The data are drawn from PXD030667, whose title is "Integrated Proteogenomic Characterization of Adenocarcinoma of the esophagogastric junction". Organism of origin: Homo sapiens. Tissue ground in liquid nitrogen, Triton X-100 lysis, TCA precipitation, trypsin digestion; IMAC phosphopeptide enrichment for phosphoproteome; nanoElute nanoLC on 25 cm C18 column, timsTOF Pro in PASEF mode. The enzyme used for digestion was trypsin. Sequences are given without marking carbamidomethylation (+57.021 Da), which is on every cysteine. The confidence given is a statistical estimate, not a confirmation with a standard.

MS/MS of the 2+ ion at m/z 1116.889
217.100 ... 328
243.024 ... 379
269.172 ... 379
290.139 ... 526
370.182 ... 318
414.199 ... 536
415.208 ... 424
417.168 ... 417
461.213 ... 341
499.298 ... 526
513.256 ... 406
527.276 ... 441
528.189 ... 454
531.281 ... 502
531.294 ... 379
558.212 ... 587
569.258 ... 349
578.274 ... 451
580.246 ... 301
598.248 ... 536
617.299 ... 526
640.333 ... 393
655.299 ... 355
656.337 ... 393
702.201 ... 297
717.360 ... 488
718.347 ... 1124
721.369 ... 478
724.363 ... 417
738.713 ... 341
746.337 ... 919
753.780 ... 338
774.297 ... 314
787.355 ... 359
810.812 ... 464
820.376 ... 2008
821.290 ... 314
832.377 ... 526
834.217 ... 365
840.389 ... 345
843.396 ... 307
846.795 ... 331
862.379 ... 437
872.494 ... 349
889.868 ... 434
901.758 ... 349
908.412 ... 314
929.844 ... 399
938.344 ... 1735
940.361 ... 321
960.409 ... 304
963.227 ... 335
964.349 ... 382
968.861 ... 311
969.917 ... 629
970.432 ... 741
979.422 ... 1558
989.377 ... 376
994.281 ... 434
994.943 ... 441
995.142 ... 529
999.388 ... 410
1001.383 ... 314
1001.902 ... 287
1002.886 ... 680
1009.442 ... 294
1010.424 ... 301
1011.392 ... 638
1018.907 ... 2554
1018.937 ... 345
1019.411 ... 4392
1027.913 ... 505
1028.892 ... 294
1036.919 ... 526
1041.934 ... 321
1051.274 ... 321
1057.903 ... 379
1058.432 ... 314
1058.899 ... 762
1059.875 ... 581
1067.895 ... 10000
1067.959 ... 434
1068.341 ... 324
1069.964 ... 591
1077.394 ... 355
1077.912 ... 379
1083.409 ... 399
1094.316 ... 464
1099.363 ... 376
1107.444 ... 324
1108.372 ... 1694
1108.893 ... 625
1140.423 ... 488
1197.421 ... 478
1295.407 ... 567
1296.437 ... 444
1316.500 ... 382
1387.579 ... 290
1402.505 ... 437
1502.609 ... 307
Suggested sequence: RQEIES[Phospho]DS[Phospho]ES[Phospho]DGELQDR
ID confidence: long shot, 25%
Precursor neutral mass: 2231.763 Da
Labelled peaks: 531.294: y4, 656.337: b5, 717.360: y6, 832.377: y7, 840.389: b7-98, 901.758: y14-17^2, 938.344: b7, 999.388: y8, 1067.895: precursor-98^2, 1108.372: precursor-17^2, 1197.421: y10-98, 1295.407: y10